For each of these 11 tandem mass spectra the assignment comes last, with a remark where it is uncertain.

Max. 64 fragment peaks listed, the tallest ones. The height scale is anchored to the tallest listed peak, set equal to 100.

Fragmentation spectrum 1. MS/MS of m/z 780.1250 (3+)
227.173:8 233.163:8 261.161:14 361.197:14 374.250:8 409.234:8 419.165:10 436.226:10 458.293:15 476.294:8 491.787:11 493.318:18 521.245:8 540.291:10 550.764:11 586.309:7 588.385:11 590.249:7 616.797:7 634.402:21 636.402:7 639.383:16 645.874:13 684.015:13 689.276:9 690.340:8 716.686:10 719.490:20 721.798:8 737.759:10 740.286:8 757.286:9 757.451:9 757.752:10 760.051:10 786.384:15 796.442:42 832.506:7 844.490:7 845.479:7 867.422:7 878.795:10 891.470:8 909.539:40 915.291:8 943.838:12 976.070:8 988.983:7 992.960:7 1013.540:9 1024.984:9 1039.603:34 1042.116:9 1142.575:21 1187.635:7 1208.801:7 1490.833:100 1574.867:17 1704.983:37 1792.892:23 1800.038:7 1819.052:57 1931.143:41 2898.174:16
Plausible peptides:
- LFFILLTPANHSVADKIPLTK, high, 90%
Modified residues: none; Precursor mass error: +3.0 ppm; Cleavages seen: 7 of 20; Protein's organism: Mus musculus; Observed mass: 2337.353 Da
Marked peaks: 458.293: y4, 1490.833: y14, 796.442: y15++, 1704.983: y16, 909.539: y17++, 1931.143: y18, 1039.603: y19++, 261.161: b2, 634.402: b5, 1574.867: y15-NH3, 1800.038: y17-H2O, 233.163: a2

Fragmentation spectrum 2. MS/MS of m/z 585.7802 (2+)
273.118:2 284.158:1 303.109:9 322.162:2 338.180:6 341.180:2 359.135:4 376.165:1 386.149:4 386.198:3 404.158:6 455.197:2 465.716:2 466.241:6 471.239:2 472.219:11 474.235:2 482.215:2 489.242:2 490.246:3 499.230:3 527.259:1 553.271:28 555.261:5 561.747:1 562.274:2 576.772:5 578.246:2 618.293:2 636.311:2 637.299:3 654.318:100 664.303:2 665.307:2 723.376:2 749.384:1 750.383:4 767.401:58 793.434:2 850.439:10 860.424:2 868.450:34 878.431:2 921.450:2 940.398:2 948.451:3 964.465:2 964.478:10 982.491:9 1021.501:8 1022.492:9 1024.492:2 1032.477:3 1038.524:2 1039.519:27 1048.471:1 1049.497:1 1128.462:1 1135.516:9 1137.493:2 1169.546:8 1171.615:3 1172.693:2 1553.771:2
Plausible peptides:
- MGNTLTSQYR, very high, 99%
Modified residues: none; Precursor mass error: -3.5 ppm; Cleavages seen: 8 of 9; Protein's organism: Mus musculus; Observed mass: 1169.546 Da
Marked peaks: 338.180: y2, 466.241: y3, 553.271: y4, 654.318: y5, 767.401: y6, 868.450: y7, 982.491: y8, 1039.519: y9, 303.109: b3, 404.158: b4, 618.293: b6, 636.311: y5-H2O, 749.384: y6-H2O, 850.439: y7-H2O, 964.478: y8-H2O, 1021.501: y9-H2O, 1022.492: y9-NH3, 386.149: b4-H2O, 499.230: b5-H2O, 376.165: a4, 576.772: parent-H2O++, 273.118: int(GNT)

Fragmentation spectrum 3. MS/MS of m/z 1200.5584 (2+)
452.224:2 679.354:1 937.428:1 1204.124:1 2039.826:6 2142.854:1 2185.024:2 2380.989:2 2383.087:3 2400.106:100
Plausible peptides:
- SQHVQVEEGSEPDAFWEALGGK, low, 60%
Observed mass: 2399.102 Da
Marked peaks: 2185.024: y20, 452.224: b4, 679.354: b6, 937.428: b8, 2400.106: parent

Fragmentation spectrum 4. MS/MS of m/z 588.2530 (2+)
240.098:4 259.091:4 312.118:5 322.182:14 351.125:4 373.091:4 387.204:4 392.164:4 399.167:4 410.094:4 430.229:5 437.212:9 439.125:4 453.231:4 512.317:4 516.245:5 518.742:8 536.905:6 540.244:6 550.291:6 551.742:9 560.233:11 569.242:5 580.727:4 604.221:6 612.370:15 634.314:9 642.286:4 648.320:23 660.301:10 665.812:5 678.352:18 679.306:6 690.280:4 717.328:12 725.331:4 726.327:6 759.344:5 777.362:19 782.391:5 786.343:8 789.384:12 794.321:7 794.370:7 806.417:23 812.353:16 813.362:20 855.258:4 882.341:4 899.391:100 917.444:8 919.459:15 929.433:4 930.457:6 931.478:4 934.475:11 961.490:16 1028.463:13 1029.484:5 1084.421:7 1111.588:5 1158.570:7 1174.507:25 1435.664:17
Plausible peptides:
- FESSGQDMFK, very high, 99%
Modified residues: none; Precursor mass error: -4.3 ppm; Cleavages seen: 5 of 9; Protein's organism: Mus musculus; Observed mass: 1174.491 Da
Marked peaks: 540.244: y4, 725.331: y6, 812.353: y7, 899.391: y8, 882.341: b8

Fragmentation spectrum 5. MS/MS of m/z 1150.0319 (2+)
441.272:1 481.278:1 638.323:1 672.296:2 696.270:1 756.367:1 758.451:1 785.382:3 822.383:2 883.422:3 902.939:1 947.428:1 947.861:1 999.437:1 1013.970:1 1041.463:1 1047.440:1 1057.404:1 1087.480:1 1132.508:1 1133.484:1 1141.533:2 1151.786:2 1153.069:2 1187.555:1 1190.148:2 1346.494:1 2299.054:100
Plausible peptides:
- EEIYHIFC[Carbamidomethyl]GIQSLC[Carbamidomethyl]C[Carbamidomethyl]LEK, low, 60%
Observed mass: 2298.049 Da
Marked peaks: 822.383: y6, 672.296: b5, 785.382: b6, 1141.533: parent-NH3++, 2299.054: parent

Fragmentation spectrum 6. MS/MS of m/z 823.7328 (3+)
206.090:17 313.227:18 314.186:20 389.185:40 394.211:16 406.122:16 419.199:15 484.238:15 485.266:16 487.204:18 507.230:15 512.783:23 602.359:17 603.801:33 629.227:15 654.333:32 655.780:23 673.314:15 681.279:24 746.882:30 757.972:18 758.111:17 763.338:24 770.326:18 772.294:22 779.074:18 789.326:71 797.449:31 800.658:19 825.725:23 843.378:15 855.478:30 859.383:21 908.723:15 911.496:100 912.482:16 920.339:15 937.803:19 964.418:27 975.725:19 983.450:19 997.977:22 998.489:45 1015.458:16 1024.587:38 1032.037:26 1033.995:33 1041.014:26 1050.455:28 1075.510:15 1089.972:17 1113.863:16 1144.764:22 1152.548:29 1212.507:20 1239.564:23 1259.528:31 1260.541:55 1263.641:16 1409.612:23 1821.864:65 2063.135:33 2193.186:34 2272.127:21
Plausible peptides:
- C[Carbamidomethyl]SATGNPTPMLEWIGGPSGQLPAK, low, 60%
Observed mass: 2468.177 Da
Marked peaks: 797.449: y8, 911.496: y10, 1024.587: y11, 512.783: y11++, 789.326: b8, 1259.528: b12, 772.294: b8-NH3

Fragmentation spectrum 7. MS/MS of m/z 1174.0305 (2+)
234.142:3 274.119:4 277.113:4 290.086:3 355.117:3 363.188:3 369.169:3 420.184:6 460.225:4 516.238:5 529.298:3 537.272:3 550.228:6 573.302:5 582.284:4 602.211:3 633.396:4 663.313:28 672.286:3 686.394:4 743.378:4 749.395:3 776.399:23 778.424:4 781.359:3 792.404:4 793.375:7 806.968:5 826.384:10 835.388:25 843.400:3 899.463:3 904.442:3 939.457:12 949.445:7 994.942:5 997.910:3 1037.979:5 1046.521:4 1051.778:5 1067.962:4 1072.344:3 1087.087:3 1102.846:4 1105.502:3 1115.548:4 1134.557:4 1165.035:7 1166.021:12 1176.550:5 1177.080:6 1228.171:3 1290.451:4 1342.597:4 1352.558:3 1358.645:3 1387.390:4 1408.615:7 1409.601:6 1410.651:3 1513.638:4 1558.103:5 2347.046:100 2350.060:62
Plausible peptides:
- LC[Carbamidomethyl]IEFIYGGC[Carbamidomethyl]QGNPNNFESK, high, 90%
Modified residues: carbamidomethylation on C2 and carbamidomethylation on C10; Precursor mass error: +2.4 ppm; Cleavages seen: 9 of 19; Protein's organism: Mus musculus; Observed mass: 2346.046 Da
Marked peaks: 234.142: y2, 363.188: y3, 835.388: y7, 949.445: y8, 1408.615: y13, 274.119: b2, 516.238: b4, 663.313: b5, 776.399: b6, 939.457: b7, 1165.035: parent-H2O++, 2347.046: parent, 550.228: int(C[Carbamidomethyl]IEF)

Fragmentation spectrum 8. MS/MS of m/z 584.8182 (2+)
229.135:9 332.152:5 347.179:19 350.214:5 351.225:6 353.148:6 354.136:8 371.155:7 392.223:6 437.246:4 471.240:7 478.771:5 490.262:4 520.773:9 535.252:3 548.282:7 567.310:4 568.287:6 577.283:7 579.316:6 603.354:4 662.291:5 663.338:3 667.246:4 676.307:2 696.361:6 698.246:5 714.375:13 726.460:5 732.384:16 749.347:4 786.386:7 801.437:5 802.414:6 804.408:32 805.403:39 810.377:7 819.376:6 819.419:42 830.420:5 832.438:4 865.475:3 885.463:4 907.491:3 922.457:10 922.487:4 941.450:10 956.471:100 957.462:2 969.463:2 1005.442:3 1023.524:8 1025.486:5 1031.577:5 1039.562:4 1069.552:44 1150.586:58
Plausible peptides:
- VIHSELQGGTK, very high, 99%
Modified residues: none; Precursor mass error: -2.5 ppm; Cleavages seen: 6 of 10; Protein's organism: Mus musculus; Observed mass: 1167.622 Da
Marked peaks: 490.262: y5, 603.354: y6, 732.384: y7, 819.419: y8, 956.471: y9, 1069.552: y10, 350.214: b3, 437.246: b4, 714.375: y7-H2O, 548.282: b5-H2O, 354.136: int(HSE)

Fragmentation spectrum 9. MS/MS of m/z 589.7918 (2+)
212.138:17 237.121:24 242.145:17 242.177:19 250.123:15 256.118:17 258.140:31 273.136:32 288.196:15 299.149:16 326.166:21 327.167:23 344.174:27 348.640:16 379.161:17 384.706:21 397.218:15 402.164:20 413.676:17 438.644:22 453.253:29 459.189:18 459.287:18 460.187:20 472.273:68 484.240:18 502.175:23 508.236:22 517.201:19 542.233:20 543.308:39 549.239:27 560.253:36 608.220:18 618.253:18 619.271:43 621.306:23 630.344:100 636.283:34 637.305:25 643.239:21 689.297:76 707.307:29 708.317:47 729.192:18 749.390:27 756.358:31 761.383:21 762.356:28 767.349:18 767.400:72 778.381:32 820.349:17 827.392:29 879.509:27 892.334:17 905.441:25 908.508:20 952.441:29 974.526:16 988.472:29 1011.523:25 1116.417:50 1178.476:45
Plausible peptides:
- FTYHSAPVEK, high, 90%
Modified residues: none; Precursor mass error: -6.6 ppm; Cleavages seen: 4 of 9; Protein's organism: Mus musculus; Observed mass: 1177.569 Da
Marked peaks: 472.273: y4, 543.308: y5, 630.344: y6, 767.400: y7, 549.239: b4, 636.283: b5, 707.307: b6, 258.140: y2-H2O, 749.390: y7-H2O, 618.253: b5-H2O, 689.297: b6-H2O, 326.166: int(PVE)

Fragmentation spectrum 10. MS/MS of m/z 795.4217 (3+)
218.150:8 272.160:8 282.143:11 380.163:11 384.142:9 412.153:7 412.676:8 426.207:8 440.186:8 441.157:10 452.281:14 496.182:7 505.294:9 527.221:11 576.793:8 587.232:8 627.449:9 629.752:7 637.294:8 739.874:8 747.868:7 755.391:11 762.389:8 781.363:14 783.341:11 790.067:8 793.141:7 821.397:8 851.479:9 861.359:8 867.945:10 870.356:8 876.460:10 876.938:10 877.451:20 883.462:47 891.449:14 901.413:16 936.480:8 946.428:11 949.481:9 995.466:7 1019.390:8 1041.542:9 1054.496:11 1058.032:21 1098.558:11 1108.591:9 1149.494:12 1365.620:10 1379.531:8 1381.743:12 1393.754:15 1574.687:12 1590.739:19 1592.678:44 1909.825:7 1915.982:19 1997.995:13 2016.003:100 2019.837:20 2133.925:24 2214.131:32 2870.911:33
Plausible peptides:
- VAVVTYNNEVTTEIRFADSKK, high, 90%
Modified residues: none; Precursor mass error: +2.1 ppm; Cleavages seen: 5 of 20; Protein's organism: Mus musculus; Observed mass: 2383.243 Da
Marked peaks: 851.479: y7, 876.460: y15++, 2016.003: y17, 1058.032: y18++, 2214.131: y19, 867.945: y15-NH3++, 949.481: y16-NH3++, 1997.995: y17-H2O, 1098.558: y19-H2O++, 452.281: b5-H2O

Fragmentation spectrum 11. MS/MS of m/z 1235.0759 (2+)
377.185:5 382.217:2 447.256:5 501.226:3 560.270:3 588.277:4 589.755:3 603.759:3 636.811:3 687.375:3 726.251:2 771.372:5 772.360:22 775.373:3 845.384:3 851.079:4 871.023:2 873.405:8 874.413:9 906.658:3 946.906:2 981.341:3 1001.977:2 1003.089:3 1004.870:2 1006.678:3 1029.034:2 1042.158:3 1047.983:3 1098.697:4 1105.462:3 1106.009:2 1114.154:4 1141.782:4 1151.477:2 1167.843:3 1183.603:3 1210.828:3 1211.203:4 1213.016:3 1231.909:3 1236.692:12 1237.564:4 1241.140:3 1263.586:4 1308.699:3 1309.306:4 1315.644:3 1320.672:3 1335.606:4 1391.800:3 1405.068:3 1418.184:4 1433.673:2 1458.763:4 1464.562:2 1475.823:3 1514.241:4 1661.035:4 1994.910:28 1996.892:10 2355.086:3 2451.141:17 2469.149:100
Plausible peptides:
- FIDVPTLC[Carbamidomethyl]EMLNYTPSPSNDR, high, 90%
Modified residues: carbamidomethylation on C8; Precursor mass error: +0.8 ppm; Cleavages seen: 6 of 20; Protein's organism: Mus musculus; Observed mass: 2468.137 Da
Marked peaks: 588.277: y5, 772.360: y7, 873.405: y8, 1263.586: y11, 1994.910: y17, 1433.673: b12, 2469.149: parent, 874.413: y8 M+1

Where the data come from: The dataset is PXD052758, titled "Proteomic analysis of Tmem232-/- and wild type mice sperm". The sample derives from Mus musculus. The study asks how loss of the transmembrane protein TMEM232 causes immotile, malformed sperm and male infertility in mice. Sperm from caudal epididymides of three Tmem232 knockout and three wild-type adult mice were compared by TMT-labelled quantitative proteomics. Sperm lysed in 8 M urea with protease inhibitors, sonicated, BCA-quantified, trypsin-digested, TMT-labelled; UPLC coupled to timsTOF Pro; MaxQuant search against UniProt mouse. The sample was digested using trypsin. MS instrument: timsTOF Pro. Fragment peaks have been charge-reduced to 1+ wherever their charge could be determined.